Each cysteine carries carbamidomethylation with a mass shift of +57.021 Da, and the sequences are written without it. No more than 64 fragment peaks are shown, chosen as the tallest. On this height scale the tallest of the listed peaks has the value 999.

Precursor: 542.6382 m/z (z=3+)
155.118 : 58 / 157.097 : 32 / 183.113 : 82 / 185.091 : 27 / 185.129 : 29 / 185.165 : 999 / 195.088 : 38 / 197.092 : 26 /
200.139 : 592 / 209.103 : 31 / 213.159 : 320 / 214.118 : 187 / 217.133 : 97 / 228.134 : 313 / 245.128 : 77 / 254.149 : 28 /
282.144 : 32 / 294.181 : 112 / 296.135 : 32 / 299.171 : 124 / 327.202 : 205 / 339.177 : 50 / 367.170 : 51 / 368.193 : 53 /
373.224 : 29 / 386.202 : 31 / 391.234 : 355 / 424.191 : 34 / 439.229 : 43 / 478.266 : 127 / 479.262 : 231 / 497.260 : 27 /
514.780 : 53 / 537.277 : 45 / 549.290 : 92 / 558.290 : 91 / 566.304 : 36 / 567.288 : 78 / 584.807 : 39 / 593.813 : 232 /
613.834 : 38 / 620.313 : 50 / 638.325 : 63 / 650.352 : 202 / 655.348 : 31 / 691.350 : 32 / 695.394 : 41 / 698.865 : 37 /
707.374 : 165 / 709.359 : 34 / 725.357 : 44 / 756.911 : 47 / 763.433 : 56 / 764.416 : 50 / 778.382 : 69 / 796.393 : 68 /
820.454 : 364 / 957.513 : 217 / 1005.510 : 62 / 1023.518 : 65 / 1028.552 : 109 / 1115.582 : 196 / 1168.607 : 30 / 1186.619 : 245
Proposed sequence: IVNIASAHGLTASPFK
Certainty: firm, 99%
Competing matches: none found
Modified residues: none
Calculated mass: 1624.8937 Da
Bonds covered: 13 of 15
From protein: D-beta-hydroxybutyrate dehydrogenase (bdh-1, Q5LRR0)
Residues: 134-149
Taxon: Ruegeria pomeroyi
Order not shown by the fragments: T11-A12, F15-K16
Ions assigned: 157.097 is int. SP-CO | 185.091 is int. SP | 185.129 is int. IA | 185.165 is a2 | 195.088 is int. HG | 200.139 is int. NI-CO | 209.103 is int. AH | 213.159 is b2 | 214.118 is int. VN | 217.133 is int. PF-CO | 228.134 is int. NI | 245.128 is int. PF | 294.181 is y2 | 296.135 is int. SAH | 299.171 is int. NIA | 327.202 is b3 | 367.170 is int. ASAH | 373.224 is y3-H2O | 386.202 is int. NIAS | 391.234 is y3 | 478.266 is y4 | 479.262 is y9^2 | 514.780 is y10^2 | 549.290 is y11-H2O^2 | 558.290 is y11^2 | 584.807 is y12-H2O^2 | 593.813 is y12^2 | 650.352 is y6 | 698.865 is y14-NH3^2 | 707.374 is y14^2 | 756.911 is y15^2 | 763.433 is y7 | 820.454 is y8 | 957.513 is y9 | 1028.552 is y10 | 1115.582 is y11 | 1168.607 is y12-H2O | 1186.619 is y12

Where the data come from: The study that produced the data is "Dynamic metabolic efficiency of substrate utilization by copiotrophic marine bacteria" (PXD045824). Organisms in this study: Alteromonas macleodii and Ruegeria pomeroyi DSS-3. Sample conditions: strain: DSS-3; material: cells; medium: acetate. Enzymatic digestion was performed using trypsin. The instrument was Orbitrap Fusion.